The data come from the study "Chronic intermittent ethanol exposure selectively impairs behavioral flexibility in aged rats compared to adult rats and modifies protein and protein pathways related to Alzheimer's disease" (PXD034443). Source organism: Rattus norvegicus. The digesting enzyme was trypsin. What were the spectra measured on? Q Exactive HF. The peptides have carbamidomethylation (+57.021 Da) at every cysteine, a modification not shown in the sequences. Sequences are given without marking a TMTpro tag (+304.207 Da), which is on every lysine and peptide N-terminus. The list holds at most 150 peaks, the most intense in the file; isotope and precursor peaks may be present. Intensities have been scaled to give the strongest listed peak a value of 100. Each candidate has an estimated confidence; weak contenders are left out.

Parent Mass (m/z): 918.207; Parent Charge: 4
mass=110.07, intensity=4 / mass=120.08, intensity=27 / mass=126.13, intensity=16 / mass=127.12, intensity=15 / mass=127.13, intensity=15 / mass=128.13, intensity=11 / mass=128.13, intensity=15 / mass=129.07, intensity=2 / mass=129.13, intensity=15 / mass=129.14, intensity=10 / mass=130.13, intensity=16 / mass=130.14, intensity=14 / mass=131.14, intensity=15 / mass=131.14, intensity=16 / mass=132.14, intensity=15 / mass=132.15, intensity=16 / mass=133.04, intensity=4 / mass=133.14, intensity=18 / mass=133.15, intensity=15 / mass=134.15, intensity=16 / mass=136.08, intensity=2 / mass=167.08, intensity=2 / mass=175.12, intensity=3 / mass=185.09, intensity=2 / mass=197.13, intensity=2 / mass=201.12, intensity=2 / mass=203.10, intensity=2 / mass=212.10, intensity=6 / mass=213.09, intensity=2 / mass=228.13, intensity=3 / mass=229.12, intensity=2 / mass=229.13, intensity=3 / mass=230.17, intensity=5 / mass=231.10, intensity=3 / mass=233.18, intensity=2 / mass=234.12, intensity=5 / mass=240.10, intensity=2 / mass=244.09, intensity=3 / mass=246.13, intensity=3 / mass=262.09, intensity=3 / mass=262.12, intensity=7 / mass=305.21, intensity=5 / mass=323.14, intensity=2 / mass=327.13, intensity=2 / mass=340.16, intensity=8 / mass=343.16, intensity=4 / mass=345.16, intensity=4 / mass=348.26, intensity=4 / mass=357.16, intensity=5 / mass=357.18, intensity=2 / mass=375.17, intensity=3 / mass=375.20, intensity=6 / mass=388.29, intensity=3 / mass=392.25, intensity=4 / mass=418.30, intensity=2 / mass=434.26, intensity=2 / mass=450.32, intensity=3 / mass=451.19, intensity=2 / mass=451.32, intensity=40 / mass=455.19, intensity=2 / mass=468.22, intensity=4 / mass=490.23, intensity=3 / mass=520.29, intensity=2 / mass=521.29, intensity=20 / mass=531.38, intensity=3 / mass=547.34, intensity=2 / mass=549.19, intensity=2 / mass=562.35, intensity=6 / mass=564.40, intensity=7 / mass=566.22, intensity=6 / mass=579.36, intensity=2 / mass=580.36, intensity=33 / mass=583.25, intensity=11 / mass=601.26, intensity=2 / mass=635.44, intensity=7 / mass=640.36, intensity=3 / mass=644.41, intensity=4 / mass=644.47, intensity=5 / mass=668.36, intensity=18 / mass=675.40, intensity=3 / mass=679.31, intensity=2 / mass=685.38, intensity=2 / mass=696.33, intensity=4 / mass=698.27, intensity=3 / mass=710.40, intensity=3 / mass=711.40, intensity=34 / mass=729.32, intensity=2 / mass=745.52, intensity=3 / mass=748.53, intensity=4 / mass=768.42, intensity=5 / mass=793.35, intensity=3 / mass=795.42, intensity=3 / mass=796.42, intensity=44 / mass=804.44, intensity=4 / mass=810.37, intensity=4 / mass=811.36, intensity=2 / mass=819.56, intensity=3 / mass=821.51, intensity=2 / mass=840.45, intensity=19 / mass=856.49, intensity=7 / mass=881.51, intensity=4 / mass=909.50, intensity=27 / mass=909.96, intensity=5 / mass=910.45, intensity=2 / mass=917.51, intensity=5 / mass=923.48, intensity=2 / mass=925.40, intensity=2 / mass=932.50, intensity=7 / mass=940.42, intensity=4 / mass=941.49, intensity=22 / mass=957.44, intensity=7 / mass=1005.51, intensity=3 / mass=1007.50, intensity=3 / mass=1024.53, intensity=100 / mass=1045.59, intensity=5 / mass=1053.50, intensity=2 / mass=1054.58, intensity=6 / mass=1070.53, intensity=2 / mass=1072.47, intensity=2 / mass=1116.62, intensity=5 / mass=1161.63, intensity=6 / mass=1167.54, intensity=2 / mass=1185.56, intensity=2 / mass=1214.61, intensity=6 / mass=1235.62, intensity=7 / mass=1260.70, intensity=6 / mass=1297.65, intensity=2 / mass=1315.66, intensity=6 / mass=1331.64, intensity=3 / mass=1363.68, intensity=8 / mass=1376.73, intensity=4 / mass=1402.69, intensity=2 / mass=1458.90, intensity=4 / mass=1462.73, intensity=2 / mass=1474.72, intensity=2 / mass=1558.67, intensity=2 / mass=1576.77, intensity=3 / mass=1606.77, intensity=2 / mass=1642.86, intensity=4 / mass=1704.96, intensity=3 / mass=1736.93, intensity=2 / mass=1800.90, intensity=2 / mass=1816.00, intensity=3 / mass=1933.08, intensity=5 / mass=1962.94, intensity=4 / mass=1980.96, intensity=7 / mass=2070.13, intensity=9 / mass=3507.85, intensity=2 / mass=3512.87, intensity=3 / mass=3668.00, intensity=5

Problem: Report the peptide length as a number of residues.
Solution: It has 25 residues.

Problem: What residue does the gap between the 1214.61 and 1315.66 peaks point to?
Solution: It works out to 101.05, which fits threonine (T) (residue mass 101.05).

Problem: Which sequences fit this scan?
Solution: SEFQIDPNQQDINFINFTCLTEMEK [99%]

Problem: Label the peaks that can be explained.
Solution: 120.08 (imm F), 126.13 (tag reporter), 127.12 (tag reporter), 127.13 (tag reporter), 128.13 (tag reporter), 128.13 (tag reporter), 129.13 (tag reporter), 129.14 (tag reporter), 130.13 (tag reporter), 130.14 (tag reporter), 131.14 (tag reporter), 131.14 (tag reporter), 132.14 (tag reporter), 132.15 (tag reporter), 133.04 (imm C(cam)), 133.14 (tag reporter), 133.15 (tag reporter), 134.15 (tag reporter), 185.09 (internal-DP-28), 201.12 (internal-ID-28), 203.10 (internal-TE-28), 212.10 (internal-PN), 213.09 (internal-DP), 228.13 (internal-IN), 229.12 (internal-ID), 231.10 (internal-TE), 234.12 (internal-NF-28), 244.09 (internal-QD), 262.09 (internal-TC), 262.12 (internal-NF), 305.21 (intact tag), 327.13 (internal-DPN), 340.16 (internal-PNQ), 343.16 (internal-DIN), 357.16 (internal-TCL-18), 357.18 (internal-QID), 375.17 (internal-TCL), 375.20 (internal-INF), 392.25 (b1), 451.32 (y1), 455.19 (internal-DPNQ), 468.22 (internal-PNQQ), 490.23 (internal-DINF), 521.29 (b2), 562.35 (y2-18), 580.36 (y2), 583.25 (internal-PNQQD), 640.36 (a3), 668.36 (b3), 696.33 (internal-PNQQDI), 711.40 (y3), 768.42 (a4), 796.42 (b4), 840.45 (y4), 881.51 (a5), 909.50 (b5), 909.96 (y12-18^2+), 923.48 (y5-18), 941.49 (y5), 1007.50 (b6-17), 1024.53 (b6), 1054.58 (y6), 1214.61 (y7), 1235.62 (b8), 1297.65 (y8-18), 1315.66 (y8), 1363.68 (b9), 1462.73 (y9), 1474.72 (b10-17), 1576.77 (y10), 1606.77 (b11), 1962.94 (b14-18), 1980.96 (b14)

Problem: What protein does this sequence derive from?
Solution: Vacuolar protein sorting 13 homolog A (Vps13a, A0A8I5ZVN0), residues 2160 to 2184 (other genes whose proteins hold it: 2).